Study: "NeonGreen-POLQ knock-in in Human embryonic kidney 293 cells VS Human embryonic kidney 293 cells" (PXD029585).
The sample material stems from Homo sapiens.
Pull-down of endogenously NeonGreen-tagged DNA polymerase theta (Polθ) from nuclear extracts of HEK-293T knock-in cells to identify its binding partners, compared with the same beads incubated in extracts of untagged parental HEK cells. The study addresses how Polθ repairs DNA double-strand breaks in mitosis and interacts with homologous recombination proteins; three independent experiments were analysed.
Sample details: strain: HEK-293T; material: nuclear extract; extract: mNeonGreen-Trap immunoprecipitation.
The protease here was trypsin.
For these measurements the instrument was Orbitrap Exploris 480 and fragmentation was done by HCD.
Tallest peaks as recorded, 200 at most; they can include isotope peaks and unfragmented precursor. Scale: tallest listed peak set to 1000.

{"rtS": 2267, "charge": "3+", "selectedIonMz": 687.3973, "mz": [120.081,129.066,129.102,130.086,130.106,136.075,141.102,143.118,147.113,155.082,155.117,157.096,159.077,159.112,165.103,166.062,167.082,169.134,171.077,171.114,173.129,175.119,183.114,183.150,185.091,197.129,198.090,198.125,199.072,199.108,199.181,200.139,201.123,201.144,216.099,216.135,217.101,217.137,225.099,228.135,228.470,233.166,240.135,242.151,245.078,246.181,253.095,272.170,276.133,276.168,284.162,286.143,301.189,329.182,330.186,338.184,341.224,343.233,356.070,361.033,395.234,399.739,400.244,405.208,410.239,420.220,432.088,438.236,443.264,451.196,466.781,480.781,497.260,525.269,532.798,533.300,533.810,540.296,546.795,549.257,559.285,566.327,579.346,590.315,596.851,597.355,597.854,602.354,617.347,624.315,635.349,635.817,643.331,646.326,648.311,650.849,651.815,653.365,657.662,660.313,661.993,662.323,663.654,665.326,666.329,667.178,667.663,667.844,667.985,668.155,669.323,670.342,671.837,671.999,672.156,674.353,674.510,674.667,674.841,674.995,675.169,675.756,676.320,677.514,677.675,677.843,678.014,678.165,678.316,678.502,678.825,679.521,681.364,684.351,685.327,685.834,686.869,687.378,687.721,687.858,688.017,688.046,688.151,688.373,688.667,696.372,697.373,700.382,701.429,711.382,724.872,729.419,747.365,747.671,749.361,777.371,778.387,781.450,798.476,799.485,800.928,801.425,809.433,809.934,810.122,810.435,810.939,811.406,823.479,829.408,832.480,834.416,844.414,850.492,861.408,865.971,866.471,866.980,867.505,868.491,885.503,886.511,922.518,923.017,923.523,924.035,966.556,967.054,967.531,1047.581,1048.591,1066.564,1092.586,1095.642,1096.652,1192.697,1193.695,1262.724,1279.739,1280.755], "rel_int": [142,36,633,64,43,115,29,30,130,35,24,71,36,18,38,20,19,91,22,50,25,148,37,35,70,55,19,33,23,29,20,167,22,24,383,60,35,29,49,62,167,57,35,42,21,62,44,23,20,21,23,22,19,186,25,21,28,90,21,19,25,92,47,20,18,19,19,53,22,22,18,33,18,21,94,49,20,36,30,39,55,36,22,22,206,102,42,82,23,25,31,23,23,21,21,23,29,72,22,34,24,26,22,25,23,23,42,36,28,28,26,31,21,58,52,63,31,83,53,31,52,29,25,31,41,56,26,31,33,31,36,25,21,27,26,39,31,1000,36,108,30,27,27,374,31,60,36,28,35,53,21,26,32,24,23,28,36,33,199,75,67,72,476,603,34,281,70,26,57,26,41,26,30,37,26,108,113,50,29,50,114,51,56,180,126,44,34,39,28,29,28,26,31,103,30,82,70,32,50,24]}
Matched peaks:
147.11  y1+ +K
246.18  y2+ +V
343.23  y3+ +P
602.35  y6+ +GTT
701.43  y7+ +V
798.48  y8+ +P
399.74  y8++
885.50  y9+ +S
443.26  y9++
1095.64  y11+ +PL
1192.70  y12+ +P
596.85  y12++
1279.74  y13+ +S
923.02  y19++
966.56  y20++ +S
216.14  b2+ +KS
157.10  b3++ +P
653.37  b7+
781.45  b8+ +K
868.49  b9+ +S
1262.72  b13+
129.10  y1-H2O+
130.09  y1-NH3+
867.51  y9-H2O+
198.13  b2-H2O+
199.11  b2-NH3+
635.35  b7-H2O+
850.49  b9-H2O+
579.35  b12-H2O++
284.16  int(SPV)
410.24  int(KSPP)
438.24  int(PSGPV)
566.33  int(PSGPVK)
130.11  y1-H2O+ 13C
400.24  y8++ 13C
597.36  y12++ 13C
597.85  y12++ 13C2
799.49  y8+ 13C
886.51  y9+ 13C
923.52  y19++ 13C
967.05  y20++ 13C
1096.65  y11+ 13C
1193.70  y12+ 13C
Best hit: KSPSGPVKSPPLSPVGTTPVK (0.99)
Elemental formula: C93H158N24O28
Explained intensity: 27%
Bonds covered: 14 of 20
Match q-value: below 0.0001
Protein match: Ashwin (C2orf49, Q9BVC5)
Position in protein: 181-201
Species: Homo sapiens
Order not fixed by the main ion series: S4-V7, P11-L12, G16-T18